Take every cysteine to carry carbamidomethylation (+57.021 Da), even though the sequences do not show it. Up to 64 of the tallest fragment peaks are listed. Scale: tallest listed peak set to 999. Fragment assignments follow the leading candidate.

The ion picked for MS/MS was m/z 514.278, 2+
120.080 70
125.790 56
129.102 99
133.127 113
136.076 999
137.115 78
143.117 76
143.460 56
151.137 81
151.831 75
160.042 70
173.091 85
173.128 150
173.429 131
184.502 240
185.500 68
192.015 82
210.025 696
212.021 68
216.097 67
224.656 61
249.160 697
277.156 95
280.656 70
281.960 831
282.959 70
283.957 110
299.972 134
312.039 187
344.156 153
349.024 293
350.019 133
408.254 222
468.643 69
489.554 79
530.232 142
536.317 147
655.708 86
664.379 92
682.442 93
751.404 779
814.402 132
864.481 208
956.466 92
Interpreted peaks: 151.137: y1 +K[Label:2H(4)], 408.254: y3 +WA, 536.317: y4 +Q, 664.379: y5 +Q, 751.404: y6 +S, 864.481: y7 +L, 277.156: b2 +YL, 133.127: y1-H2O, 249.160: a2, 344.156: SQQ internal, 530.232: SQQW internal, 136.076: Y immonium
What it could be:
- YLSQQWAK[Label:2H(4)], probability 99%
Monoisotopic mass: 1026.5436 Da
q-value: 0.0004
Protein: General transcription factor IIF subunit 2 (GTF2F2, P13984)
Species: Homo sapiens

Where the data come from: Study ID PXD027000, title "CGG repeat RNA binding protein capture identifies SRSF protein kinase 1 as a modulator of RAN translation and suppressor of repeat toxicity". The sample was prepared from Homo sapiens. The study captures proteins bound to CGG repeat RNA inside cells to find regulators of repeat-associated non-AUG (RAN) translation in FXTAS. HEK293T cells were SILAC-labelled, with light cells expressing a PP7-tagged AUG-nLuc control RNA, medium cells a CGG100 repeat RNA and heavy cells a GGGGCC70 repeat RNA. Tagged RNAs were pulled down via FLAG-tagged PP7 coat protein under basal conditions or after thapsigargin-induced stress, in two independent experiments. The sample: strain: HEK293T; material: cells; extract: FLAG pull-down of PP7-tagged RNA. Proteins were cut into peptides with trypsin. The instrument in this experiment was Orbitrap Fusion; ions were fragmented by HCD.